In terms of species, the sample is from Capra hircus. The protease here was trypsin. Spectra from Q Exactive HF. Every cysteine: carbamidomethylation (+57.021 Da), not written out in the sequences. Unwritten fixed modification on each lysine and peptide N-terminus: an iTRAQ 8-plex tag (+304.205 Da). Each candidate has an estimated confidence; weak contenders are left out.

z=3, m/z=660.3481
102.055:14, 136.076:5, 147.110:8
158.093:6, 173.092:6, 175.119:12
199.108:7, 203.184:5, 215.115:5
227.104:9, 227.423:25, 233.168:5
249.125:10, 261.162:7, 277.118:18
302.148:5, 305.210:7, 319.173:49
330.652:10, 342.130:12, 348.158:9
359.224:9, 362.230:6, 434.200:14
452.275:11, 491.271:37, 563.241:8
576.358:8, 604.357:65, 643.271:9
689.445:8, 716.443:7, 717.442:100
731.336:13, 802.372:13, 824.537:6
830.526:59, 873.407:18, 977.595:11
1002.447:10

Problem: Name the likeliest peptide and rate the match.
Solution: GELLLFEAAAPEDSGR, probability 0.99

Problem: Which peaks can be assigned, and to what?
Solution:
ion	m/z
b4	717.442
b3	604.357
b5	830.526
y3	319.173
b2	491.271
y9	873.407
internal FE	277.118
y4	434.200
imm E	102.055
y7	731.336
y8	802.372
y1	175.119
internal PED	342.130
b6	977.595
y6^2+	330.652
internal FE-28	249.125
y10	1002.447
y6-17	643.271
internal PE	227.104
a4	689.445
a3	576.358
y5	563.241
internal PE-28	199.108
whole tag	305.210
y1-17	158.093
b1	362.230
y2-17	215.115
y3-17	302.148

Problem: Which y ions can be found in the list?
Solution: y1, y3, y4, y5, y6, y7, y8, y9 and y10.

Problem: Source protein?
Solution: Basement membrane-specific heparan sulfate proteoglycan core protein (A0A8C2SDJ3), residues 3349 to 3364 (other genes whose proteins hold it: 1).

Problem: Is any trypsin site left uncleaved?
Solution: No, none.